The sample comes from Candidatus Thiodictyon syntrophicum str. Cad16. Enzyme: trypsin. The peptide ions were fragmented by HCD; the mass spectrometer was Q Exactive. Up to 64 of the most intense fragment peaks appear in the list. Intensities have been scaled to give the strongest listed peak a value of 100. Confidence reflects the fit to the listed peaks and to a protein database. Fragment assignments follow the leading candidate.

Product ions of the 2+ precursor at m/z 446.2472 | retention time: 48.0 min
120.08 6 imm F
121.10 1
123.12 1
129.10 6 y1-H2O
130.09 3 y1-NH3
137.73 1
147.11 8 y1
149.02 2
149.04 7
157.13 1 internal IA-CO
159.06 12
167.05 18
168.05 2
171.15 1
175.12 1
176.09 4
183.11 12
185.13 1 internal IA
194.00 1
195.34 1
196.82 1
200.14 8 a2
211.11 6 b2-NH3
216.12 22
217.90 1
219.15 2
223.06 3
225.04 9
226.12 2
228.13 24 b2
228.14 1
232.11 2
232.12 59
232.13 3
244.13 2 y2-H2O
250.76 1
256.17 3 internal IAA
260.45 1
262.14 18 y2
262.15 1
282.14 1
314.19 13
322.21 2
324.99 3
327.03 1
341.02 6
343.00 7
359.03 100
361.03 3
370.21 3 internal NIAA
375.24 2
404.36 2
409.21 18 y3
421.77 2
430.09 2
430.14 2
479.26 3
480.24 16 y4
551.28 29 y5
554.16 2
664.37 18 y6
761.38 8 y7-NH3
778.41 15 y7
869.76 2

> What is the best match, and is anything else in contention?
INIAAFDK
Posterior probability: 90%
Lower-ranked matches: none found